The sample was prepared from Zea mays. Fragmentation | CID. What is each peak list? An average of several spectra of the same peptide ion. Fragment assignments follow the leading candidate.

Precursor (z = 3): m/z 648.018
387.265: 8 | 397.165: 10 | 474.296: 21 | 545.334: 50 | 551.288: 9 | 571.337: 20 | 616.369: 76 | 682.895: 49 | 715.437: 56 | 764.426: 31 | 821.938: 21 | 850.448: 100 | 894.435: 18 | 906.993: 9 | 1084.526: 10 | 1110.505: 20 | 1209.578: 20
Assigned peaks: 387.265 = y3; 474.296 = y4; 545.334 = y5; 616.369 = y6; 715.437 = y7; 682.895 = y13(2+); 764.426 = y14(2+); 821.938 = y15(2+); 850.448 = y16(2+); 906.993 = y17(2+); 397.165 = b4-H2O; 1110.505 = b10-H2O; 1209.578 = b11-H2O; 551.288 = internal PRPEA
Rank 1: ELGDYPRPEAVVAASVLR
Posterior probability: 99%
Modified residues: none
Elemental formula: C86H140N24O27
Calculated monoisotopic mass: 1941.0320 Da
Share of listed intensity explained: 91%
Backbone bonds with an ion: 10 of 17
Residues whose order the peaks leave open: P6-V11, V16-R18